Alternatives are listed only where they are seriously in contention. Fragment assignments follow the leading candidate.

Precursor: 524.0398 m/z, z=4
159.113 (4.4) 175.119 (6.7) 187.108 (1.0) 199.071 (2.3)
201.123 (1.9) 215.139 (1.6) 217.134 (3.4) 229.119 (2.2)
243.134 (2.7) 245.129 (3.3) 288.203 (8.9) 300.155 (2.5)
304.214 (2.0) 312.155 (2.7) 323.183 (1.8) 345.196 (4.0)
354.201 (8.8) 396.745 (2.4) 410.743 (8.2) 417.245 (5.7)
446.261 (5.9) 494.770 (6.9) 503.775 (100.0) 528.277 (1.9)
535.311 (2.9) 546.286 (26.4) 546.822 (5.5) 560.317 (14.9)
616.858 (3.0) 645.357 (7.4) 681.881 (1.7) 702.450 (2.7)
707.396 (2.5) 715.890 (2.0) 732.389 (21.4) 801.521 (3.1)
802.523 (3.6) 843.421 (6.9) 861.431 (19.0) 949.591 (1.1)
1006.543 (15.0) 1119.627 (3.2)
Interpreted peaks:
175.119,y1+
288.203,y2+
417.245,y3+
546.286,y4+
645.357,y5+
323.183,y5++
732.389,y6+
861.431,y7+
535.311,b4+
707.396,b6+
354.201,b6++
410.743,b7++
446.261,b8++
1006.543,b9+
503.775,b9++
1119.627,b10+
560.317,b10++
616.858,b11++
528.277,y4-H2O+
843.421,y7-H2O+
345.196,b6-H2O++
494.770,b9-H2O++
715.890,b13-H2O++
159.113,internal SV-CO
187.108,internal SV
201.123,internal DI-CO
215.139,internal LE-CO
229.119,internal DI
243.134,internal LE
300.155,internal LAD
Suggested sequence: RQLHTALADILESVEELR
Chance of being right: 99%
Lower-ranked matches: n/a
Modified residues: none
Chemical formula: C90H153N27O30
Monoisotopic mass: 2092.1277 Da
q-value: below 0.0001
Source protein: Oligoribonuclease (orn, Q0K883)
Precursor neutral mass: 2092.130 Da

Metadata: The specimen is from Cupriavidus necator H16. Sample details: strain: H16 (DSM 428); genome: GCA_000009285.2; material: whole cells; setting: chemostat steady state; medium: minimal medium, ammonium limitation (fructose carbon source); dilution rate: 0.20 per hour. Peptides were generated by digestion with trypsin. The peptide ions were fragmented by HCD; the mass spectrometer was Q Exactive HF.